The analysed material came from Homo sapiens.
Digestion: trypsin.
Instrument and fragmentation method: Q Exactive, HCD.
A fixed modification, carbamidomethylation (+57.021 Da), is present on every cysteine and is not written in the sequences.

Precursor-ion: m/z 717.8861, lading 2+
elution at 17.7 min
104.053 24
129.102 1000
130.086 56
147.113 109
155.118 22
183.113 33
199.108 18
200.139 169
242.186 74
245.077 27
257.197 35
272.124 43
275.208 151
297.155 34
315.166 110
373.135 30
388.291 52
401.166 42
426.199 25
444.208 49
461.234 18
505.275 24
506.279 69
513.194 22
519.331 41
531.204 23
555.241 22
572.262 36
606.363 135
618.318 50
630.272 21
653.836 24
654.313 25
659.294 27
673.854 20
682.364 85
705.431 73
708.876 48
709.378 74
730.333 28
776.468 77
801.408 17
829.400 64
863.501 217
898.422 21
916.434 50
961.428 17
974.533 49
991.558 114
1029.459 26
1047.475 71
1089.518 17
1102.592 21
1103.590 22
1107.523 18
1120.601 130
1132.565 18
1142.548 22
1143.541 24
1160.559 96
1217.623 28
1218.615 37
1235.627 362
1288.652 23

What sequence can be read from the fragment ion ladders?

The precursor's neutral mass is 1433.758 Da, given m/z 717.8861 and charge 2+.

In the y series, reading runs from the C-terminus and begins at water plus a proton (19.018):
y1 147.113: +128.095 = K
y2 275.208: +128.095 = K
y3 388.291: +113.083 = L/I
y4 519.331: +131.040 = M
y5 606.363: +87.032 = S
y6 705.431: +99.068 = V
y7 776.468: +71.037 = A
y8 863.501: +87.033 = S
y9 991.558: +128.057 = Q
y10 1120.601: +129.043 = E
y11 1235.627: +115.026 = D
Mass difference, last y ion to MH+: 199.14 = maybe A + K; order not shown

b series, read from the N-terminus, beginning at a proton (1.007):
b2 200.139: +199.132 = maybe A + K; order not shown
b3 315.166: +115.027 = D
b4 444.208: +129.042 = E
b5 572.262: +128.054 = Q
b6 659.294: +87.032 = S
b7 730.333: +71.039 = A
b8 829.400: +99.067 = V
b9 916.434: +87.034 = S
b10 1047.475: +131.041 = M
b11 1160.559: +113.084 = L/I
b12 1288.652: +128.093 = K
From the last b ion to the whole peptide (MH+ - H2O): 128.10 = K

Combined: <gap 199.132>DEQSAVSMLKK. These steps give only the mass of each gap. I and L are not distinguished.

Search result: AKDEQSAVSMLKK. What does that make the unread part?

- AK: calculated 199.132, observed 199.132
Peptide mass: 1433.755 Da (calculated).

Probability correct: 0.99
Fragment annotation: immonium M at 104.053, y1-H2O at 129.102, y1-NH3 at 130.086, y1 at 147.113, b2-NH3 at 183.113, b2 at 200.139, internal-LK at 242.186, internal-DE at 245.077, y2-H2O at 257.197, y2 at 275.208, b3-H2O at 297.155, b3 at 315.166, internal-DEQ at 373.135, y3 at 388.291, b4-H2O at 426.199, b4 at 444.208, y4 at 519.331, b5-NH3 at 555.241, b5 at 572.262, y5 at 606.363, y11 2+ at 618.318, b6 at 659.294, y12-NH3 2+ at 673.854, y12 2+ at 682.364, y6 at 705.431, prec-H2O 2+ at 708.876, prec-H2O 2+ isotope at 709.378, b7 at 730.333, y7 at 776.468, a8 at 801.408, b8 at 829.400, y8 at 863.501, b9-H2O at 898.422, b9 at 916.434, y9-NH3 at 974.533, y9 at 991.558, b10-H2O at 1029.459, b10 at 1047.475, y10-H2O at 1102.592, y10-H2O isotope at 1103.590, y10 at 1120.601, a11 at 1132.565, b11-H2O at 1142.548, b11-NH3 at 1143.541, b11 at 1160.559, y11-H2O at 1217.623, y11 at 1235.627, b12 at 1288.652